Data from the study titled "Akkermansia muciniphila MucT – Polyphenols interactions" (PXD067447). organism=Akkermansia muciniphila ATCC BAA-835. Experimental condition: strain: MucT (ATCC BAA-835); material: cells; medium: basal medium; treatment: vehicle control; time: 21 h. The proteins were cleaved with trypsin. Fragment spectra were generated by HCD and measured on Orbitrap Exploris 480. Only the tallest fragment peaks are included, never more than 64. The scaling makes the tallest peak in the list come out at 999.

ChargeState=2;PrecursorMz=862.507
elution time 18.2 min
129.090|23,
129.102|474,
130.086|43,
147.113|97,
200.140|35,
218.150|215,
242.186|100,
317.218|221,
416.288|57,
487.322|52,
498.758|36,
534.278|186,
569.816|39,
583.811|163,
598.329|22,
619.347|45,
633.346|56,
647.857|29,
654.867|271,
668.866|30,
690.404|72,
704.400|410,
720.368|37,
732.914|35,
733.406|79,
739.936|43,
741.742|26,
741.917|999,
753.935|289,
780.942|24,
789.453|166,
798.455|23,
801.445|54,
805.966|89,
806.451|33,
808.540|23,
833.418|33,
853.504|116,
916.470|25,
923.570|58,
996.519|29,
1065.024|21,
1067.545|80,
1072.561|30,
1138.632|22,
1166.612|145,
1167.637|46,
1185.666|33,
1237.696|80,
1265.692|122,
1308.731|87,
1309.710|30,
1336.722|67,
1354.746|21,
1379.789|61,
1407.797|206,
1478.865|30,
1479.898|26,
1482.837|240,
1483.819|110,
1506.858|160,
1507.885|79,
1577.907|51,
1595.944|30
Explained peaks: y1 147.113, y2 218.150, y3 317.218, y4 416.288, y5 487.322, y8 801.445, y9 916.470, y10 1072.561, y11 1185.666, y14 1482.837, y14^2+ 741.917, y15^2+ 805.966, b2 242.186, b7 808.540, b8 923.570, b11 1237.696, b11^2+ 619.347, b12 1308.731, b12^2+ 654.867, b13 1407.797, b13^2+ 704.400, b14 1506.858, b14^2+ 753.935, b15 1577.907, b15^2+ 789.453, y1-H2O 129.102, y1-NH3 130.086, y2-H2O 200.140, y11-H2O 1167.637, y14-H2O^2+ 732.914, y14-NH3^2+ 733.406, b15-NH3^2+ 780.942, a14 1478.865, precursor-H2O^2+ 853.504
Best candidate: LKPSILRDGQEAVVAK - 99%
PTMs: none | Calculated monoisotopic mass: 1722.9992 Da | Explained intensity: 74% | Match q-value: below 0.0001 | Protein match: Fructose-bisphosphate aldolase (Amuc_0721, B2UQ23) | Location: 222-237 | Neutral mass: 1722.999 Da | Order taken from the database: P3-I5, G9-E11